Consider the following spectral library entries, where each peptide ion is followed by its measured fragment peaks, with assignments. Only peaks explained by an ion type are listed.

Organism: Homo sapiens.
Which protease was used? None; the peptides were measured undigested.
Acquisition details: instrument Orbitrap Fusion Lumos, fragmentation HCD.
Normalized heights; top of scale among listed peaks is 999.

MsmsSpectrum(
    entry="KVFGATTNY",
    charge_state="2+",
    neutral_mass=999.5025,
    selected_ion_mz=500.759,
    ms2=[
    (120.081, 122, "imm F"),
    (136.076, 999, "imm Y"),
    (182.081, 681, "y1"),
    (216.098, 98, "int(TN)"),
    (228.171, 86, "b2"),
    (279.098, 209, "y2-NH3"),
    (296.124, 207, "y2"),
    (344.195, 83, "b7-H2O(2+)"),
    (375.239, 122, "b3"),
    (377.182, 99, "int(FGAT)"),
    (380.146, 96, "y3-NH3"),
    (432.263, 56, "b4"),
    (475.304, 120, "a5"),
    (503.298, 371, "b5"),
    (576.352, 69, "a6"),
    (586.335, 247, "b6-H2O"),
    (604.346, 256, "b6"),
    (677.399, 66, "a7"),
    (687.385, 198, "b7-H2O"),
    (705.395, 185, "b7"),
    (801.428, 104, "b8-H2O"),
    (802.414, 151, "b8-NH3"),
    (819.436, 371, "b8")
]
)
Confidence: 99%

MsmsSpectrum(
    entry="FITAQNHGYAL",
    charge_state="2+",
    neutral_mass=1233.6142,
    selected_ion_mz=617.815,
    ms2=[
    (110.072, 38, "imm H"),
    (120.081, 450, "imm F"),
    (132.102, 88, "y1"),
    (136.076, 63, "imm Y"),
    (197.129, 39, "int(IT-H2O)"),
    (203.139, 83, "y2"),
    (215.139, 41, "int(IT)"),
    (233.165, 999, "a2"),
    (261.160, 250, "b2"),
    (344.197, 40, "b3-H2O"),
    (362.207, 56, "b3"),
    (507.743, 33, "b9-H2O(2+)"),
    (560.282, 127, "y5"),
    (674.324, 77, "y6"),
    (785.359, 75, "y7-NH3"),
    (802.381, 52, "y7"),
    (873.421, 182, "y8"),
    (956.460, 82, "y9-H2O"),
    (957.447, 108, "y9-NH3"),
    (974.469, 892, "y9"),
    (1032.482, 58, "b9"),
    (1087.556, 47, "y10"),
    (1103.536, 38, "b10")
]
)
Confidence: 99%